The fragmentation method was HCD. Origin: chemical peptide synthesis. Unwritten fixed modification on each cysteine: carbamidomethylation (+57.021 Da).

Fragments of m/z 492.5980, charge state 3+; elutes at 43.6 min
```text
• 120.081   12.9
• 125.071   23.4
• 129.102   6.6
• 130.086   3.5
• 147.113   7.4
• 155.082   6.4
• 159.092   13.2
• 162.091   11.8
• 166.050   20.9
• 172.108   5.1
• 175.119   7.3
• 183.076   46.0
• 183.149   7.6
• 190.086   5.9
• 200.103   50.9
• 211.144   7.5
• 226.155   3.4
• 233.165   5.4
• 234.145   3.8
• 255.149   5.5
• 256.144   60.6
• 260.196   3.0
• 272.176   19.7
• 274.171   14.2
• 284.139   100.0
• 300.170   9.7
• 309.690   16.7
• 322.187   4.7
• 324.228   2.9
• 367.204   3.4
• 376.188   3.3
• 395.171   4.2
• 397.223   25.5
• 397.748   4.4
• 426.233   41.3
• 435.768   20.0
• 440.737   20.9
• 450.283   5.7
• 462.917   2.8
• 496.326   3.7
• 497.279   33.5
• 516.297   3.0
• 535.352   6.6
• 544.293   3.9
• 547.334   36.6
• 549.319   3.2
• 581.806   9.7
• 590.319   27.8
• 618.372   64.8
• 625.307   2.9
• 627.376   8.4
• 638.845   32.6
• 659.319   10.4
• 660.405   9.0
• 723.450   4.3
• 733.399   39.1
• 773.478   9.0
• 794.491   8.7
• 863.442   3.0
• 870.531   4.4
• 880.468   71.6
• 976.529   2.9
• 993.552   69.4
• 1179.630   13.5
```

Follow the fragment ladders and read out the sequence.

The precursor sits at m/z 492.5980 with charge 3+, so the neutral mass is 1474.772 Da.

From the C-terminus, the y series, with water plus one proton (19.018) as its origin:
y1 175.119: +156.101 = R
y2 322.187: +147.068 = F
y3 450.283: +128.096 = K
y4 547.334: +97.051 = P
y5 618.372: +71.038 = A
y6 733.399: +115.027 = D
y7 880.468: +147.069 = F
y8 993.552: +113.084 = L/I
y9 1179.630: +186.078 = W
Delta mass, final y ion to intact peptide (MH+): 296.15 = a gap that this step does not resolve

Combined: {296.15}WLFDAPKFR. These steps give only the mass of each gap. I and L are not distinguished.

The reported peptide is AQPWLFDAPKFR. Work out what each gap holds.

AQP accounts for the 296.15 gap (calc. 296.148).
Whole peptide: calculated 1474.772 Da, measured 1474.772.

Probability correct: 99%
Fragment matches: 175.119 y1; 322.187 y2; 450.283 y3; 547.334 y4; 274.171 y4 2+; 618.372 y5; 309.690 y5 2+; 733.399 y6; 367.204 y6 2+; 880.468 y7; 440.737 y7 2+; 993.552 y8; 497.279 y8 2+; 1179.630 y9; 590.319 y9 2+; 638.845 y10 2+; 426.233 y10 3+; 200.103 b2; 863.442 y7-NH3; 976.529 y8-NH3; 581.806 y9-NH3 2+; 183.076 b2-NH3; 172.108 a2; 226.155 internal PK; 256.144 internal PW-CO; 272.176 internal WL-CO; 284.139 internal PW; 300.170 internal WL; 376.188 internal LFD; 397.223 internal PWL; 544.293 internal PWLF; 659.319 internal PWLFD; 120.081 F immonium; 159.092 W immonium